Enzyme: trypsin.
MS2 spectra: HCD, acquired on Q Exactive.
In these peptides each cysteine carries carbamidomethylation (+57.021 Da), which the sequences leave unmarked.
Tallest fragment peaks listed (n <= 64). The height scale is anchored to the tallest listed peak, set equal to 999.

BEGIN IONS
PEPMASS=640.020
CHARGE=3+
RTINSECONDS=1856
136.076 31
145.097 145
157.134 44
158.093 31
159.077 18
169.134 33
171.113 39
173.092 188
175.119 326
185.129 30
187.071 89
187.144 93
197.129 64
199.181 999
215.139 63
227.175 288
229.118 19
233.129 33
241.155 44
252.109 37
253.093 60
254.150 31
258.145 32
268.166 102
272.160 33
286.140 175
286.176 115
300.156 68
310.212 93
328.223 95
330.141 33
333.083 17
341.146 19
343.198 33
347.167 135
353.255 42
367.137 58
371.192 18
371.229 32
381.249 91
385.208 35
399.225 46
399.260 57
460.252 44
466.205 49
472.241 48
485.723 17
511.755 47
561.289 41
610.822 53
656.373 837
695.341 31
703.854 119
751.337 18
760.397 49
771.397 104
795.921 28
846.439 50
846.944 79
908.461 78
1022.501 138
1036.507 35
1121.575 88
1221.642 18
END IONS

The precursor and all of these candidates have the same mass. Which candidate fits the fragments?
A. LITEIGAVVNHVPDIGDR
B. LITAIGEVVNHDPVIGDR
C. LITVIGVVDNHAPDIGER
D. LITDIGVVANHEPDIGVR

The answer is LITAIGEVVNHDPVIGDR, option B. Series b and y, matched ions: 14 for A, 18 for B, 5 for C and 7 for D.

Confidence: very strong
Fragment assignments: 175.119 -> y(1); 347.167 -> y(3); 460.252 -> y(4); 656.373 -> y(6); 771.397 -> y(7); 908.461 -> y(8); 1022.501 -> y(9); 511.755 -> y(9)++; 1121.575 -> y(10); 561.289 -> y(10)++; 610.822 -> y(11)++; 703.854 -> y(13)++; 760.397 -> y(14)++; 795.921 -> y(15)++; 846.439 -> y(16)++; 227.175 -> b(2); 328.223 -> b(3); 399.260 -> b(4); 158.093 -> y(1)-NH3; 330.141 -> y(3)-NH3; 695.341 -> y(13)-NH3++; 310.212 -> b(3)-H2O; 381.249 -> b(4)-H2O; 199.181 -> a(2); 145.097 -> int(TA-CO); 157.134 -> int(AI-CO); 159.077 -> int(GE-CO); 169.134 -> int(PV-CO); 171.113 -> int(IG); 173.092 -> int(TA); 185.129 -> int(AI); 187.071 -> int(GE); 187.144 -> int(IT-CO); 197.129 -> int(PV); 215.139 -> int(IT); 229.118 -> int(EV); 252.109 -> int(NH); 253.093 -> int(HD); 268.166 -> int(ITA-H2O); 286.140 -> int(GEV); 286.176 -> int(ITA); 300.156 -> int(IGE); 343.198 -> int(TAIG); 367.137 -> int(NHD); 371.192 -> int(AIGE); 385.208 -> int(GEVV); 399.225 -> int(IGEV); 466.205 -> int(VNHD); 846.944 -> y(16)++ 13C